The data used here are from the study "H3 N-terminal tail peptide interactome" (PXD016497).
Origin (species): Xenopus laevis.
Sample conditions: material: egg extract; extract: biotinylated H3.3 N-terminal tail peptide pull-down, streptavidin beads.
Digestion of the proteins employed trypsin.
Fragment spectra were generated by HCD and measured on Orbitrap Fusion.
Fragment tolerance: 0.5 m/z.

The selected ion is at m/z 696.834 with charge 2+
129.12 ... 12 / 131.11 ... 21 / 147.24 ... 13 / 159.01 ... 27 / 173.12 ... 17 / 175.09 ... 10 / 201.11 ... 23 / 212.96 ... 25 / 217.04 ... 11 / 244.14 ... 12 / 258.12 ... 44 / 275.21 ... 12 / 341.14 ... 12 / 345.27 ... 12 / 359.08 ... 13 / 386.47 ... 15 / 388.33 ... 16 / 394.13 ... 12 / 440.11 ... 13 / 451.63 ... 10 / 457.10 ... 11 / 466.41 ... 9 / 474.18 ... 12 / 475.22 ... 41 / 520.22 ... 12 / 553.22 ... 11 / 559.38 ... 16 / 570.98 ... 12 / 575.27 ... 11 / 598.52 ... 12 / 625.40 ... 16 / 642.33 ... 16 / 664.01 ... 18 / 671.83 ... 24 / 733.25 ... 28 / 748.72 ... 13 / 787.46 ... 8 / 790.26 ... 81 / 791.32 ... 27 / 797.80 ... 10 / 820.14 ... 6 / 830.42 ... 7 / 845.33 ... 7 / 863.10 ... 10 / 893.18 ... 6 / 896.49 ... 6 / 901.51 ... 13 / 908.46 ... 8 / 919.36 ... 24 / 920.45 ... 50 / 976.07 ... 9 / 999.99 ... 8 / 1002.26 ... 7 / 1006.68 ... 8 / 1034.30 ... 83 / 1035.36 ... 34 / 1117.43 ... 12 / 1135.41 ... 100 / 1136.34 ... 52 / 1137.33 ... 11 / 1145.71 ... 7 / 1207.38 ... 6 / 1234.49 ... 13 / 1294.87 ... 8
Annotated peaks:
175.09,y1
345.27,y3
575.27,y5
733.25,y7
790.26,y8
919.36,y9
1034.30,y10
1135.41,y11
1234.49,y12
159.01,b2
258.12,b3
359.08,b4
474.18,b5
1117.43,y11-H2O
341.14,b4-H2O
131.11,a2
791.32,y8 13C
1035.36,y10 13C
1136.34,y11 13C
Peptide candidates:
1) SAVTDEGGTETAVR - almost certain, 99%
Formula: C55H93N17O25
Monoisotopic mass: 1391.6529 Da
Share of listed intensity explained: 51%
Bond coverage: 9 of 13
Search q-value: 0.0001
Residues whose order the peaks leave open: S1-A2, G8-T9, E10-T11, A12-V13